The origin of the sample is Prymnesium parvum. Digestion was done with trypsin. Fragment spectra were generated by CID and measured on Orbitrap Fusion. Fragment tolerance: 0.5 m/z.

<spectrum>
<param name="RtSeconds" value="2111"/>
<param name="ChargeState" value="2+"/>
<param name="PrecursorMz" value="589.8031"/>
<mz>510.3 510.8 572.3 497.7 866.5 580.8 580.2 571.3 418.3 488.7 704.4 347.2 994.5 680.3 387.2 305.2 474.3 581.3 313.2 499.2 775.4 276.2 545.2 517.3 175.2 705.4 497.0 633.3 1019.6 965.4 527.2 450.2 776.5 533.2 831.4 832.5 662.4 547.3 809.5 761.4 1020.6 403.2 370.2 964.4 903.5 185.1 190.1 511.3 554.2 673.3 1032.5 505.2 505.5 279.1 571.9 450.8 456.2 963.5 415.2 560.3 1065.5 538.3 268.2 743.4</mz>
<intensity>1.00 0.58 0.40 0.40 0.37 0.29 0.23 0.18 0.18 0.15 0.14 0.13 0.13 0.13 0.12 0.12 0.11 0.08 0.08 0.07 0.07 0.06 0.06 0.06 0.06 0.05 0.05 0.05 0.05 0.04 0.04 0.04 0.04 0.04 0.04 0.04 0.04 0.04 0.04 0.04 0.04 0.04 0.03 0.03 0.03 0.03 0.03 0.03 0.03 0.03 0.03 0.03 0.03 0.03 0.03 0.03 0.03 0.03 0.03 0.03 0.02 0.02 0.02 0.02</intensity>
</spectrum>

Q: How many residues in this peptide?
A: The peptide has 11 residues.

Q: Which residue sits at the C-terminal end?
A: K, lysine.

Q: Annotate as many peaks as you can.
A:
| m/z | ion |
|---|---|
| 276.2 | y2 |
| 347.2 | y3 |
| 418.3 | y4 |
| 517.3 | y5 |
| 680.3 | y6 |
| 809.5 | y7 |
| 866.5 | y8 |
| 994.5 | y9 |
| 497.7 | y9++ |
| 1065.5 | y10 |
| 185.1 | b2 |
| 313.2 | b3 |
| 370.2 | b4 |
| 499.2 | b5 |
| 761.4 | b7 |
| 832.5 | b8 |
| 903.5 | b9 |
| 1032.5 | b10 |
| 488.7 | y9-H2O++ |
| 743.4 | b7-H2O |
| 580.8 | precursor-H2O++ |

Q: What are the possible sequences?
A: LAQGEYVAAEK
ID confidence: secure, 99%

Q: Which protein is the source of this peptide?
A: AMP-dependent synthetase/ligase domain-containing protein (AB1Y20_004084, A0AB34J8N2), residues 533 to 543.

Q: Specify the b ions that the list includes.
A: b2, b3, b4, b5, b7, b8, b9 and b10.